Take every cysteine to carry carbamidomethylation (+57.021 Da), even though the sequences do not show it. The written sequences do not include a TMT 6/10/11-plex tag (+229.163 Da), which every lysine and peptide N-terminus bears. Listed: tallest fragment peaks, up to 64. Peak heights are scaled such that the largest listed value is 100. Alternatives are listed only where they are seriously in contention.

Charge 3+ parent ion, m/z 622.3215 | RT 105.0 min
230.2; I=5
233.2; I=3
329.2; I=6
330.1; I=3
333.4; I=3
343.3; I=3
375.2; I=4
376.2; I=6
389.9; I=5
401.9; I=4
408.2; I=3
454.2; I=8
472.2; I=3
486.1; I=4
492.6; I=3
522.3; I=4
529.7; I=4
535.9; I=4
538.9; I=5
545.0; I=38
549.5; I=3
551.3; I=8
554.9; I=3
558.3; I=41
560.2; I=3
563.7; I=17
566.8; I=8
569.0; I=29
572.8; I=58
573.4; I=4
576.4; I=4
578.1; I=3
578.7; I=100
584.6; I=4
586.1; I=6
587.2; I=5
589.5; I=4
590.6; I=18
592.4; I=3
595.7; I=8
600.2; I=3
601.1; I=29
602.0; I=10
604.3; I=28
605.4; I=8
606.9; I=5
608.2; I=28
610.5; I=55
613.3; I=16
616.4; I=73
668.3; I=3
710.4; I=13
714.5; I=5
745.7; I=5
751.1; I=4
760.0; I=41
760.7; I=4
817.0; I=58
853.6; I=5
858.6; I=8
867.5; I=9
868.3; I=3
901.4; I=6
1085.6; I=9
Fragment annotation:
233.2  y2 +TL
901.4  y8
601.1  y11^2 +LEG
343.3  b1 +L
608.2  b3 +QH
551.3  b8^2
710.4  b11^2 +TGC
760.0  b12^2 +V
817.0  b13^2 +N
867.5  b14^2 +T
578.7  b14^3
329.2  y3-H2O
616.4  precursor-H2O^3
ID: LQHGLEGHTGCVNTL (high)
Elemental formula: C76[13C]4H130N23[15N]O25S; Theoretical neutral mass: 1863.9464 Da; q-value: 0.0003; Precursor neutral mass: 1863.943 Da; Specificity: one end was not made by the enzyme; Order not shown by the fragments: Q2-H3, L5-G7, T9-C11

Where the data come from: The analysed material came from Rattus norvegicus. Sample details: strain: Han Wistar (RjHan:WI); time: 12 weeks on diet; diet: CDAA and CSAA animals mixed in one TMT plex. Proteins were proteolysed with trypsin. The instrument in this experiment was Orbitrap Fusion Lumos; ions were fragmented by CID. The fragment scans are low resolution (about ±0.5 m/z).